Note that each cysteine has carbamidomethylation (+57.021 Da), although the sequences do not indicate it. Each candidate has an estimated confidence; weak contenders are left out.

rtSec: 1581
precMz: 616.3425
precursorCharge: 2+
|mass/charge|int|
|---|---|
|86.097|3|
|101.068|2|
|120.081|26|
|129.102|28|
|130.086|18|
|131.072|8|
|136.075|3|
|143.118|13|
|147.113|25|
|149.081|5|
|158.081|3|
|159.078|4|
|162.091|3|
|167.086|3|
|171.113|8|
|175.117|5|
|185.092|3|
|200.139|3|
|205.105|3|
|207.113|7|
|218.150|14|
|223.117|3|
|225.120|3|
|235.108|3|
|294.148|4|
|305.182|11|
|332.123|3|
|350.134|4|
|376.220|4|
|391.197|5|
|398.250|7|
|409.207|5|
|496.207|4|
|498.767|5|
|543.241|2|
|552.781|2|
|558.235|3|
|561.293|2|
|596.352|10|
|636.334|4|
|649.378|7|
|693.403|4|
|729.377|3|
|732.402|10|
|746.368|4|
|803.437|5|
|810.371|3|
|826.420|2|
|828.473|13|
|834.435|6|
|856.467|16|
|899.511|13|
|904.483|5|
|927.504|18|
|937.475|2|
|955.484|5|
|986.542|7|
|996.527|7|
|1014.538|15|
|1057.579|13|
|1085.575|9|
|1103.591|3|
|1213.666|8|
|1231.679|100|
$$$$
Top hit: AVARPTPYASAK
Probability correct: 0.99
Could also be: nothing close
PTMs: none | Elemental formula: C55H90N16O16 | Monoisotopic mass: 1230.6721 Da | Bonds covered: 8 of 11 | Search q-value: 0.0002 | Precursor neutral mass: 1230.670 Da | Residues the ladder does not order: A1-V2, A3-R4, P5-T6
Matched peaks: y1+ = 147.11, y2+ = 218.15, y3+ = 305.18, y4+ = 376.22, y6+ = 636.33, y8+ = 834.44, b2+ = 171.11, b4+ = 398.25, b6+ = 596.35, b7+ = 693.40, b8+ = 856.47, b9+ = 927.50, b10+ = 1014.54, b11+ = 1085.58, y1-H2O+ = 129.10, y1-NH3+ = 130.09, y2-H2O+ = 200.14, y8-NH3++ = 409.21, b10-H2O+ = 996.53, b10-H2O++ = 498.77, a2+ = 143.12, a8+ = 828.47, a9+ = 899.51, a10+ = 986.54, a11+ = 1057.58, precursor+ = 1231.68, imm(Y) = 136.08

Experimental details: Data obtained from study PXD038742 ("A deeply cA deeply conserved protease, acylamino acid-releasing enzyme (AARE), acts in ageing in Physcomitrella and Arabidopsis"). Experimental condition: organism: Physcomitrella patens. Enzymatic digestion was performed using trypsin. Instrument for these spectra: Q Exactive.